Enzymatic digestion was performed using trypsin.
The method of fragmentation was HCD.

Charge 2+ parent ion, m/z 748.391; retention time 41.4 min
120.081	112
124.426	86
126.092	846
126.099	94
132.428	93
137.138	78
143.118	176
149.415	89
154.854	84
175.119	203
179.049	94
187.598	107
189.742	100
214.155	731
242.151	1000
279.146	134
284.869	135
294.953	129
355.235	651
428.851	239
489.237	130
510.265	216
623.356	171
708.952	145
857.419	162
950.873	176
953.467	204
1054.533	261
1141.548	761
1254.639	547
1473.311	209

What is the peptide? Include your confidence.
1. (ac)-KAISTNSELSTFR (98%)

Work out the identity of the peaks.
242.151 b2; 1141.548 y10; 214.155 a2; 355.235 b3; 1254.639 y11; 1054.533 y9; 510.265 y4; 953.467 y8; 175.119 y1; 143.118 a1; 623.356 y5; 120.081 Imm-F

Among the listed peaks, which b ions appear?
b2 and b3.

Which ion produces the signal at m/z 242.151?
The peak at m/z 242.151 belongs to b2, i.e. the first 2 residues (KA), charge 1+.

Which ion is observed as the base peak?
The ion b2 gives the peak at m/z 242.151; it corresponds to the first 2 residues (KA), charge 1+.

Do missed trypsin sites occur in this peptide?
1, located after K1.